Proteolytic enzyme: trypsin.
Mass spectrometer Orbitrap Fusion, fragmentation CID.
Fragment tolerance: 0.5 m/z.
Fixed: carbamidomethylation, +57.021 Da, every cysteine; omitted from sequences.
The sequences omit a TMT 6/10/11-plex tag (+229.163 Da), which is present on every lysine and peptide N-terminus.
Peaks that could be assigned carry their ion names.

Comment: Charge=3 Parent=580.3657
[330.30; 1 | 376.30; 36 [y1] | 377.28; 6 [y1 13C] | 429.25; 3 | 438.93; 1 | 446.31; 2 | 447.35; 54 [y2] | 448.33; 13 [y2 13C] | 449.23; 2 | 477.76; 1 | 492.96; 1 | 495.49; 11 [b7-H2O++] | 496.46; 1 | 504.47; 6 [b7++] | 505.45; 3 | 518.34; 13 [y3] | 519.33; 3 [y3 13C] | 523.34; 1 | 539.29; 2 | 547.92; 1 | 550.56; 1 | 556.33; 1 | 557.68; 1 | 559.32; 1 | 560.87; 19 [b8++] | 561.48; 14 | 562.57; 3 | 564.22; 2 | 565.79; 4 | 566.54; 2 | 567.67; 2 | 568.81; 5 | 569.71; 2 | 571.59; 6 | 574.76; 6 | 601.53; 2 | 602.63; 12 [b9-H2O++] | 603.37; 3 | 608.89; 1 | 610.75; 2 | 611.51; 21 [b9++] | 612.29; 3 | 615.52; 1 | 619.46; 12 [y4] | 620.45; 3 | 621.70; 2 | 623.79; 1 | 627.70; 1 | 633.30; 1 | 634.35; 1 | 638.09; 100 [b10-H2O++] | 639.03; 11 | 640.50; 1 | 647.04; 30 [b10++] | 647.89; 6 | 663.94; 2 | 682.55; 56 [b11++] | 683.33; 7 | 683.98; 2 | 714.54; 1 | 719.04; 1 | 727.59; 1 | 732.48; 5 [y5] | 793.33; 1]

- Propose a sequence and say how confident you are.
  HDVIVTIITAAK
ID confidence: 0.99

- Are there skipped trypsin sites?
  There are none.

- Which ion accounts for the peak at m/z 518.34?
  Assignment for m/z 518.34: y3, i.e. the last 3 residues (AAK), charge 1+.